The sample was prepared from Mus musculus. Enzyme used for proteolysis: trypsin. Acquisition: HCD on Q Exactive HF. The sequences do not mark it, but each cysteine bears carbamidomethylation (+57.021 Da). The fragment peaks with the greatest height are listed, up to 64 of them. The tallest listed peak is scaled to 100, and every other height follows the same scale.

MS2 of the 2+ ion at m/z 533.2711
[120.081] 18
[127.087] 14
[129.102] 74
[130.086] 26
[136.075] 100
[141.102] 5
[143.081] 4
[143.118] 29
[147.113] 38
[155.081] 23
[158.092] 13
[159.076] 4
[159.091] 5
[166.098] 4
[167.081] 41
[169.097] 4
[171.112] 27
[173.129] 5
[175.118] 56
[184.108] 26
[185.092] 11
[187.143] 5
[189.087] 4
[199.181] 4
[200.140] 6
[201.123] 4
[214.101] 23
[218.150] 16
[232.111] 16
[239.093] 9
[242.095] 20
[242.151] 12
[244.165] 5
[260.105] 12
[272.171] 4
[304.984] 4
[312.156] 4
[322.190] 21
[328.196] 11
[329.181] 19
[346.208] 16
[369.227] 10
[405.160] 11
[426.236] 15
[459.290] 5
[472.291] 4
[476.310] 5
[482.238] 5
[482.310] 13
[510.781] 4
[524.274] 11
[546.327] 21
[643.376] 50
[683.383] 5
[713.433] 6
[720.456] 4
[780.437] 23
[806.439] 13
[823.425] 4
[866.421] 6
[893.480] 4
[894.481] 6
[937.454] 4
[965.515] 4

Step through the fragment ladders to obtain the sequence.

Taking the precursor at m/z 533.2711 with its charge of 2+, we get a neutral mass of 1064.528 Da.

y ladder, starting at 19.018 for water plus a proton, read from the C-terminus:
y1 147.113: +128.095 = K
y2 218.150: +71.037 = A
y3 346.208: +128.058 = Q
y4 459.290: +113.082 = L/I
y5 546.327: +87.037 = S
y6 643.376: +97.049 = P
y7 806.439: +163.063 = Y
From the last y ion to the whole peptide (MH+): 259.10 = possibly C(+57.02) + V, or M + Q (order not shown)

These singly charged ions give only part of the sequence: <gap 259.10>YPSLQAK. Leu and Ile weigh the same, so both are written L.

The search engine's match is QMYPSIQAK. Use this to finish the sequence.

QM weighs 259.099, for the gap of 259.10.
Total: 1064.532 Da calculated, 1064.528 Da from the precursor.

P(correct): 99%
Assignments: 147.113 is y1 +K; 218.150 is y2 +A; 346.208 is y3 +Q; 459.290 is y4 +I; 546.327 is y5 +S; 643.376 is y6 +P; 322.190 is y6²⁺; 806.439 is y7 +Y; 260.105 is b2 +QM; 129.102 is y1-H2O; 130.086 is y1-NH3; 200.140 is y2-H2O; 201.123 is y2-NH3; 328.196 is y3-H2O; 329.181 is y3-NH3; 242.095 is b2-H2O; 405.160 is b3-H2O; 232.111 is a2; 167.081 is int PS-H2O; 185.092 is int PS; 242.151 is int IQ; 426.236 is int PSIQ; 136.075 is imm. Y